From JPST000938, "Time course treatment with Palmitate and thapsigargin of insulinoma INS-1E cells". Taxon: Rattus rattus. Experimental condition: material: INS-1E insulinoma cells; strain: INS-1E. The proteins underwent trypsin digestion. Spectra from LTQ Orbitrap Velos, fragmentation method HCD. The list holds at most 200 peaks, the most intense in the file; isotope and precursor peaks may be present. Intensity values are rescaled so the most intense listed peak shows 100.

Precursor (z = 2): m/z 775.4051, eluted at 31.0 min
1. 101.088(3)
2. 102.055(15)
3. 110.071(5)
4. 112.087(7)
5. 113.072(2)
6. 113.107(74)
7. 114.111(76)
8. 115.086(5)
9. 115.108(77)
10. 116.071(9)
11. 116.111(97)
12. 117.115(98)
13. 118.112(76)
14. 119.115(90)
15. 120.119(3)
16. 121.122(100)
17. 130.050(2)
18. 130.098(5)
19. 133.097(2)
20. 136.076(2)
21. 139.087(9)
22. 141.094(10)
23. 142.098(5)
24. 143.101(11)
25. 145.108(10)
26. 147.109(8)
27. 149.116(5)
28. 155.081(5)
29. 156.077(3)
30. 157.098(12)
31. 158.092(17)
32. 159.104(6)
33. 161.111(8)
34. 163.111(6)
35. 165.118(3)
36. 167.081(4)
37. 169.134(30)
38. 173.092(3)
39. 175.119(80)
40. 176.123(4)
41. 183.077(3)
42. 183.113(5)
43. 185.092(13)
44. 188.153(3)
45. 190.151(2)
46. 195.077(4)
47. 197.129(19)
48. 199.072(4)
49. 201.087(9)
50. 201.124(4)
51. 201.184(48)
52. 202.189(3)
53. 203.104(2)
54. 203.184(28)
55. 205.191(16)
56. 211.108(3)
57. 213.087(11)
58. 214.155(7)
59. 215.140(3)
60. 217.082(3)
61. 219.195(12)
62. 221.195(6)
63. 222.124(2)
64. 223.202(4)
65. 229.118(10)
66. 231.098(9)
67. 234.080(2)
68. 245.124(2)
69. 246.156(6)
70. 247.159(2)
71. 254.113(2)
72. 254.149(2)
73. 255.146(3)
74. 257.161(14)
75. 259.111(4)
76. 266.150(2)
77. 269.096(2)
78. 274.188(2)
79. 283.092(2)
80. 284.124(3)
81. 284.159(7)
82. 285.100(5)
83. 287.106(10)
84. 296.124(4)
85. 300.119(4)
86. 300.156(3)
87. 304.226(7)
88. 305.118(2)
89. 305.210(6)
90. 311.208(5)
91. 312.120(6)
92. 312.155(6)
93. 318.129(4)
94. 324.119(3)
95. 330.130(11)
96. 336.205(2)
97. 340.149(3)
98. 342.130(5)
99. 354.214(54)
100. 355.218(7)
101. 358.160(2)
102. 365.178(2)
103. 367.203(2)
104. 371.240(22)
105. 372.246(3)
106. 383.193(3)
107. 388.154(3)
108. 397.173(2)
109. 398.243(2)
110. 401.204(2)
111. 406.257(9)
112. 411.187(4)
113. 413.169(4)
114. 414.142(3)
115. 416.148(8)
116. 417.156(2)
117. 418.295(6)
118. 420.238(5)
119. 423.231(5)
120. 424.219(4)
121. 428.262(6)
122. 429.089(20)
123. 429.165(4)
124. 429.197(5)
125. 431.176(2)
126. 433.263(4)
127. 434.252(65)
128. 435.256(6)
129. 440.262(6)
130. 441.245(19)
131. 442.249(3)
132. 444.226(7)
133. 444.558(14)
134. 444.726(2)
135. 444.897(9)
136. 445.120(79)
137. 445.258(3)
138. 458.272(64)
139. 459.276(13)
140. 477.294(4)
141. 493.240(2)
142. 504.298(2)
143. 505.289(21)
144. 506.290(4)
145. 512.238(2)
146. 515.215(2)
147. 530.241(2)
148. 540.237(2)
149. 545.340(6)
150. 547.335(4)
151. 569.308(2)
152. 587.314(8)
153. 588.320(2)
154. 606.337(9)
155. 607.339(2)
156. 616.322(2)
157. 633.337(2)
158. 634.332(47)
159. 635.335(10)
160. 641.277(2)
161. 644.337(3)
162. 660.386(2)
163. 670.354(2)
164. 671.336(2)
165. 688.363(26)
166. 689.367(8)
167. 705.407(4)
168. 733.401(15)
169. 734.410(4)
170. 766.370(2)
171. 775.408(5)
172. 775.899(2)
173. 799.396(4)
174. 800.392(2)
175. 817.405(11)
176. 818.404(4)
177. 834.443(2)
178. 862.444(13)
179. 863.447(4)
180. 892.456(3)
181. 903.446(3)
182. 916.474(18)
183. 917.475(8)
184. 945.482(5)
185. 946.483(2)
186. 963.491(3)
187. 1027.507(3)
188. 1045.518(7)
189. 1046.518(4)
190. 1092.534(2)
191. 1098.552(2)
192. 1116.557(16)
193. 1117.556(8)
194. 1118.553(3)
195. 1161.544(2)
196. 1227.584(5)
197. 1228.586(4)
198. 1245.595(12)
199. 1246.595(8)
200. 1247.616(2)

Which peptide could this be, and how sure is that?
{"(itraq8)-EAEVETESPVR": "99%"}

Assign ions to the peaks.
- reporter, 121.122
- reporter, 117.115
- reporter, 116.111
- reporter, 119.115
- y1+, 175.119
- reporter, 115.108
- reporter, 118.112
- reporter, 114.111
- reporter, 113.107
- b1+, 434.252
- y4+, 458.272
- y3-NH3+, 354.214
- b3+, 634.332
- int(PV-CO), 169.134
- y6+, 688.363
- y3+, 371.240
- b2+, 505.289
- int(PV), 197.129
- y4-NH3+, 441.245
- y8+, 916.474
- y1-NH3+, 158.092
- y10+, 1116.557
- b4+, 733.401
- immonium E, 102.055
- y2-NH3+, 257.161
- b5+, 862.444
- y4+ isotope, 459.276
- int(SP), 185.092
- int(SP-CO), 157.098
- y7+, 817.405
- int(ET-H2O), 213.087
- int(EV), 229.118
- b3+ isotope, 635.335
- int(AE), 201.087
- a3+, 606.337
- a1+, 406.257
- int(ET), 231.098
- y6+ isotope, 689.367
- y10+ isotope, 1117.556
- y5+, 587.314
- y8+ isotope, 917.475
- immonium R-NH3, 112.087
- y9+, 1045.518
- y3-NH3+ isotope, 355.218
- int(SPV), 284.159
- intact tag, 305.210
- b1+ isotope, 435.256
- y4-H2O+, 440.262
- prec++, 775.408
- b6-H2O+, 945.482
- int(AEVE), 429.197
- y7-H2O+, 799.396
- int(TES-H2O), 300.119
- y7+ isotope, 818.404
- a2+, 477.294
- b4+ isotope, 734.410
- y1+ isotope, 176.123
- int(EV-CO), 201.124
- a4+, 705.407
- int(SP-H2O), 167.081
- b2+ isotope, 506.290
- int(TES), 318.129
- b5+ isotope, 863.447
- y9+ isotope, 1046.518
- int(ES-H2O), 199.072
- int(AE-H2O), 183.077
- y9-H2O+, 1027.507
- int(ES), 217.082
- int(EV-H2O), 211.108
- y3+ isotope, 372.246
- int(AEV), 300.156
- y4-NH3+ isotope, 442.249
- b6+, 963.491
- reporter, 120.119
- int(EVE-H2O), 340.149
- int(AE-CO), 173.092
- y10+ 2nd isotope, 1118.553
- int(ET-CO), 203.104
- y5-H2O+, 569.308
- y7-H2O+ isotope, 800.392
- y2+, 274.188
- y5+ isotope, 588.320
- b3-H2O+, 616.322
- a3+ isotope, 607.339
- int(EVE), 358.160
- y6-NH3+, 671.336
- b7+, 1092.534
- y10-H2O+, 1098.552
- b6-H2O+ isotope, 946.483
- a5+, 834.443
- y6-H2O+, 670.354
- prec++ isotope, 775.899
- int(SPV-H2O), 266.150

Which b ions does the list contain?
b1, b2, b3, b4, b5, b6 and b7.

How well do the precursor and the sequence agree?
The m/z calculates to 775.4042, so the error is +1.2 ppm.